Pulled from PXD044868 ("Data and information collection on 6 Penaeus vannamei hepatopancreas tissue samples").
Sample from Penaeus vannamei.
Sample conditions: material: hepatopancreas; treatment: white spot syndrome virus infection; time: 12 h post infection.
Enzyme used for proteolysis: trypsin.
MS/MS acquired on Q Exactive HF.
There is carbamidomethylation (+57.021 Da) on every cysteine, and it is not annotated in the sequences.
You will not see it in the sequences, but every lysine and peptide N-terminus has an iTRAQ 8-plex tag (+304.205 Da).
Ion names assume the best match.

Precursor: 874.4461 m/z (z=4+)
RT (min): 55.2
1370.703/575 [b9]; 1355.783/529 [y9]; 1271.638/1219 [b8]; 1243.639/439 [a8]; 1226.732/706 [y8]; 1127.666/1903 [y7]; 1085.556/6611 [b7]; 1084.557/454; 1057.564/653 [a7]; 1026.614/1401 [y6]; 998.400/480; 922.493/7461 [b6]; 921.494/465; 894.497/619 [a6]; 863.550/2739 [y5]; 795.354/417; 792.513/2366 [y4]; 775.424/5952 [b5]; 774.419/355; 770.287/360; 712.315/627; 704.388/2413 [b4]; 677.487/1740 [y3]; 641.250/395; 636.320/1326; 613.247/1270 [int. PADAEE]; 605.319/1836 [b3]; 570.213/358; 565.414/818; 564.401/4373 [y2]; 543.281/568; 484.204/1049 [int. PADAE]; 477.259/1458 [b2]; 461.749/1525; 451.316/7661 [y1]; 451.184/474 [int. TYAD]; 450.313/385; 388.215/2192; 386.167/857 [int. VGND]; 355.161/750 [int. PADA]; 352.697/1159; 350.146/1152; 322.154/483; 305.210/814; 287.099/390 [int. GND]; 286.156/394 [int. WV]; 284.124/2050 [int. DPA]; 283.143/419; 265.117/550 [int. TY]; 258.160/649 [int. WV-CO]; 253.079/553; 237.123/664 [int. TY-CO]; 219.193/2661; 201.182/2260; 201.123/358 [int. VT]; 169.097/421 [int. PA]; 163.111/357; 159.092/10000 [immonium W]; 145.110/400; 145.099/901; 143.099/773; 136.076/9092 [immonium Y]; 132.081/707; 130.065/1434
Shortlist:
#1 GDQVAFYWVGNDPADAEEVTYADLLK - 99%
Elemental formula: C145[13C]14H236N36[15N]2O50; Calculated monoisotopic mass: 3493.7503 Da; Source protein: acetate--CoA ligase (C7M84_009646, A0A423T6G3); Species: Penaeus vannamei; Order not shown by the fragments: G1-D2, G10-E17